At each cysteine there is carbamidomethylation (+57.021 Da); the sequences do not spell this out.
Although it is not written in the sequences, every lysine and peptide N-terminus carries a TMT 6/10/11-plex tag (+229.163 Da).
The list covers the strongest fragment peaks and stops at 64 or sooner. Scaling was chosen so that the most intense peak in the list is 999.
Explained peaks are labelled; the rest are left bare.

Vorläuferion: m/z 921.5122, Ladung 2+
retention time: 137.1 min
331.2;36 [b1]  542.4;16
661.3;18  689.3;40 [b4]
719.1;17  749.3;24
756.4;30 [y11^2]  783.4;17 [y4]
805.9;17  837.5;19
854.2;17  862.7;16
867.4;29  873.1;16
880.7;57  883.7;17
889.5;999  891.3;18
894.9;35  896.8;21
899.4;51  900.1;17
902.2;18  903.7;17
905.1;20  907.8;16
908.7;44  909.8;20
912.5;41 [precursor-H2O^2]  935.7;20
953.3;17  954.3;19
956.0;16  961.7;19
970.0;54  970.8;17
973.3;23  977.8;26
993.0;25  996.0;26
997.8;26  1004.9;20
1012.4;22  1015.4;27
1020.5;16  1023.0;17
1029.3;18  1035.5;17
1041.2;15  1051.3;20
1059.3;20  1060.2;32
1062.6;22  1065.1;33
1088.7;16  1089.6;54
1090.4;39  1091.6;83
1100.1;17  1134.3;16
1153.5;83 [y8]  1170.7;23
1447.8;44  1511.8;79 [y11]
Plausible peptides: {"TPNFPSSVLFM(ox)K": "90%"}
Mods: oxidation on M11
Molecular formula: C80[13C]8H138N16[15N]2O22S
Error: -3.5 ppm
Cleavages seen: 3 of 11
From protein: Myoferlin (MYOF, Q9NZM1)
Residues: 1349-1360
Organism: Homo sapiens
Neutral mass: 1841.010 Da
Residues the ladder does not order: P2-F4, P5-V8, L9-K12

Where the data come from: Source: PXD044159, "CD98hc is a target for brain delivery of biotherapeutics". Sample: Homo sapiens. For digestion, trypsin was used. Mass spectrometer Orbitrap Fusion, fragmentation CID. Low-resolution MS/MS; allow 0.5 m/z on fragment masses.